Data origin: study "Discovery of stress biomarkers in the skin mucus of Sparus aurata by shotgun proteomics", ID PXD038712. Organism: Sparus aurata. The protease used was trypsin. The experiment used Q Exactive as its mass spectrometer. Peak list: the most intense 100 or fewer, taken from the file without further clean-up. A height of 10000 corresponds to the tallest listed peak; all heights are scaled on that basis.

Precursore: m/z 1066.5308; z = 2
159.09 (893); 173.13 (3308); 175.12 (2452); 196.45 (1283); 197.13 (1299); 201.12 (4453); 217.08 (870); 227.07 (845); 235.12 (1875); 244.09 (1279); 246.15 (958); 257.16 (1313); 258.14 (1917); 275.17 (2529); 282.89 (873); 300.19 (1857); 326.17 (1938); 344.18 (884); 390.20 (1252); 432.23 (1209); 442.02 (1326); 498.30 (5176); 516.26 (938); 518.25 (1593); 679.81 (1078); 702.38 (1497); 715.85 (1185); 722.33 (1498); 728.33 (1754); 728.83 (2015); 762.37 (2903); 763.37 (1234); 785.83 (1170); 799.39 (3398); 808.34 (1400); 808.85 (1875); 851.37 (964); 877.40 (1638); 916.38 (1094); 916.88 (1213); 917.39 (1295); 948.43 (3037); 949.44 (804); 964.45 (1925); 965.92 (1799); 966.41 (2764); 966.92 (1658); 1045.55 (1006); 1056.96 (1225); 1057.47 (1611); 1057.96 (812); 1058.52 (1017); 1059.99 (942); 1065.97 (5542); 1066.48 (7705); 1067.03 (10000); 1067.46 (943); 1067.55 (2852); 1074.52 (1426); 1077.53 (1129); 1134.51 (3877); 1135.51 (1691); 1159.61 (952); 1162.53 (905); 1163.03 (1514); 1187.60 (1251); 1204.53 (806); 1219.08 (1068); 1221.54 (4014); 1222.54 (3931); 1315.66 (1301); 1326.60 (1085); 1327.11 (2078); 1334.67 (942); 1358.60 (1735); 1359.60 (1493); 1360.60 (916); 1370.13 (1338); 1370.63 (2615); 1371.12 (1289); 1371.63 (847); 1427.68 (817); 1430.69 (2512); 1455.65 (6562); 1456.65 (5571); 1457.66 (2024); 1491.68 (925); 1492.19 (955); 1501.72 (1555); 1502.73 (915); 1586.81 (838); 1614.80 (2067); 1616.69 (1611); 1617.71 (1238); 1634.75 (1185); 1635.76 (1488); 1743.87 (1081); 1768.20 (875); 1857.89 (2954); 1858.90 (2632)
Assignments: 257.16 y2-H2O, 258.14 y2-NH3, 275.17 y2, 390.20 y3, 498.30 b4, 518.25 y4, 702.38 y6, 715.85 b12++, 799.39 b7, 1074.52 b9, 1159.61 a10, 1187.60 b10, 1315.66 b11, 1430.69 b12, 1501.72 b13, 1502.73 b13 isotope, 1586.81 a14, 1614.80 b14, 1634.75 y14, 1635.76 y14 isotope, 1857.89 b16, 1858.90 b16 isotope
Likeliest peptide: RLLDGEDFQLQDALQDQK
Chance of being right: 99%
Not ruled out: n/a
Monoisotopic mass: 2131.0546 Da | Error: -3.5 ppm | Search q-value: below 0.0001 | Species: Sparus aurata | Order not shown by the fragments: R1-D4, G5-D7, F8-Q9, Q17-K18